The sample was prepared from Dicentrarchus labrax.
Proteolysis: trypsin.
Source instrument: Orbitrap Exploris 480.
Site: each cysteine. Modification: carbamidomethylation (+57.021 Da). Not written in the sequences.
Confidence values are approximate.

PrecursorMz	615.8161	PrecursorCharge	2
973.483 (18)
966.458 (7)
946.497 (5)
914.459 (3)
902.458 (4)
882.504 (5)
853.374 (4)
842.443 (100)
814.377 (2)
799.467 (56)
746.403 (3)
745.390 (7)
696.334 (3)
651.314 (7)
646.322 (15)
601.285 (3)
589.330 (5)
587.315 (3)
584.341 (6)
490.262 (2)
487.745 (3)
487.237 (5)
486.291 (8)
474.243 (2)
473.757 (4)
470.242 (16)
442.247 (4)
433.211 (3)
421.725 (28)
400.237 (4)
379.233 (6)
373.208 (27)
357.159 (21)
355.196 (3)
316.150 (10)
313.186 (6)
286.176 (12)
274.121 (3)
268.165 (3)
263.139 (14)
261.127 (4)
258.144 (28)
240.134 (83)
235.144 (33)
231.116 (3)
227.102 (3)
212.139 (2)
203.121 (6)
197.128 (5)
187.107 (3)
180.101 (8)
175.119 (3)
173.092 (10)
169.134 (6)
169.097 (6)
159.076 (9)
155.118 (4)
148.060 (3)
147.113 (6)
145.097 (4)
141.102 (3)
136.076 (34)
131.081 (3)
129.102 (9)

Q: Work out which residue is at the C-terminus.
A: K = lysine.

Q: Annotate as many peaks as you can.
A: 147.113 is y1 +K; 373.208 is y3 +PE; 486.291 is y4 +L; 646.322 is y5 +C; 745.390 is y6 +V; 842.443 is y7 +P; 421.725 is y7^2; 973.483 is y8 +M; 159.076 is b2 +AS; 258.144 is b3 +V; 129.102 is y1-H2O; 355.196 is y3-H2O; 240.134 is b3-H2O; 131.081 is a2; 169.097 is internal SV-H2O; 169.134 is internal PV-CO; 187.107 is internal SV; 197.128 is internal PV; 203.121 is internal VM-CO; 227.102 is internal PE; 231.116 is internal VM; 274.121 is internal CL; 357.159 is internal PVC; 470.242 is internal PVCL; 696.334 is internal PVCLPE

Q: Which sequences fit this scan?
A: ASVMPVCLPEK
Confidence: 99%
Other candidates: nothing close
Likely also present: TALM[+15.9949]PIVESVR/2 at m/z 616.34, with 173.092 is b2; 175.119 is y1; 286.176 is b3; 433.211 is b4; 490.262 is y4; 589.330 is y5; 799.467 is y7; 946.497 is y8